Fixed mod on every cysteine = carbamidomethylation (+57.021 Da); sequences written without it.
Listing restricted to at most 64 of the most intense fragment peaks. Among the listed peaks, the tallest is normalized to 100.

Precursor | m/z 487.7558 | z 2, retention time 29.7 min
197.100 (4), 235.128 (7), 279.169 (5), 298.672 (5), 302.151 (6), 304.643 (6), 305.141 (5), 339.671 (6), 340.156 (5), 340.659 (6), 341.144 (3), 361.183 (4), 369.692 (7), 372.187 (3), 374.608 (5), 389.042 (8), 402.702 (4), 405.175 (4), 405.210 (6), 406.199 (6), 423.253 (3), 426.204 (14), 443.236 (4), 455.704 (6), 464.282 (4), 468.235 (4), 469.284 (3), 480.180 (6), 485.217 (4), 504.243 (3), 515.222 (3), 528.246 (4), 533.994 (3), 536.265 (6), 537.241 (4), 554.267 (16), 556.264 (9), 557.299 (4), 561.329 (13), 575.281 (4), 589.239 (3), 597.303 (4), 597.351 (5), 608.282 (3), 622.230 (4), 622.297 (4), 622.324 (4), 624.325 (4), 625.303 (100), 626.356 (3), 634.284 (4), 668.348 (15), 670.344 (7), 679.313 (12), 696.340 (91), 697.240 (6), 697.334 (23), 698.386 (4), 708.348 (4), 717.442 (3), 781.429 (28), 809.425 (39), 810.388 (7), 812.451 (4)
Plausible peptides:
1. GRPDQAALF (0.98)
Modified residues: none
Elemental formula: C43H67N13O13
Precursor error: -1.1 ppm
Explained intensity: 59%
Cleavages seen: 5 of 8
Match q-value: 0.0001
From protein: Peptidase, M16 family (CCNA_02721, A0A0H3CCX1)
Species: Caulobacter vibrioides
Observed mass: 973.497 Da
Cleavage: one end was not made by the enzyme
Stretches of unproven order: G1-D4
What each peak is:
b2-NH3: 197.100
y2: 279.169
b6-NH3^2+: 304.643
b7-H2O^2+: 339.671
b7-NH3^2+: 340.156
internal PDQ: 341.144
b8^2+: 405.210
b4: 426.204
b5-NH3: 537.241
b5: 554.267
b6-NH3: 608.282
b6: 625.303
a7: 668.348
b7-NH3: 679.313
b7: 696.340
a8: 781.429
b8: 809.425

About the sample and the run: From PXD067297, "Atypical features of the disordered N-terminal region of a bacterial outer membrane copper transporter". Sample source (organism): Caulobacter vibrioides NA1000. Recorded for this sample: strain: NA1000; medium: PYE. Peptides were generated by digestion with trypsin. Instrument | timsTOF Pro.